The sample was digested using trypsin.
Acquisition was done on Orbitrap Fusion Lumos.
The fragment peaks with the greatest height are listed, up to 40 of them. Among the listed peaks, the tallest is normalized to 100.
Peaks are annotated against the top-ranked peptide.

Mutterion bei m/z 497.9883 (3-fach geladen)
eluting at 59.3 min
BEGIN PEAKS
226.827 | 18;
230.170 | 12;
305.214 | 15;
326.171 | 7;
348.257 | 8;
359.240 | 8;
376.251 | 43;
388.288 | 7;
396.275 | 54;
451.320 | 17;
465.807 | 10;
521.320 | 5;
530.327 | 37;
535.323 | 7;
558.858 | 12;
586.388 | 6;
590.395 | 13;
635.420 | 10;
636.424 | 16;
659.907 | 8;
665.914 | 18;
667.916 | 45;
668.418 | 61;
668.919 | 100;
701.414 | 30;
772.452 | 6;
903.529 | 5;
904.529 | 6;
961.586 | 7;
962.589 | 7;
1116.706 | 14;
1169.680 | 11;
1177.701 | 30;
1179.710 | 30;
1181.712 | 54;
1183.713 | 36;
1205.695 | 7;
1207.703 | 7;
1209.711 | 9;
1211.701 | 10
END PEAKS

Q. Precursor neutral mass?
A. Neutral mass = 3 × (m/z − 1.00728) = 1490.943 Da.

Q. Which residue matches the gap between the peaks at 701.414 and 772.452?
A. The gap equals 71.038 and corresponds to alanine (A), which has a residue mass of 71.037.

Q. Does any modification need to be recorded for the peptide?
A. Yes, record a TMTpro tag on the N-terminus and a TMTpro tag on K8.

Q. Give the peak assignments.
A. y1 +K(tmtpro) = 451.320, y4^2+ +ALR = 396.275, y7 +PLD = 1116.706, y7^2+ = 558.858, b1 +(tmtpro)-A = 376.251, b3 +PL = 586.388, b4 +D = 701.414, b5 +A = 772.452, b7^2+ +LR = 521.320, y2-17 = 590.395, a1 = 348.257, internal-PLD = 326.171, tag ion = 305.214

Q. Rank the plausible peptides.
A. (tmtpro)-APLDALRK(tmtpro) (confidence 98%)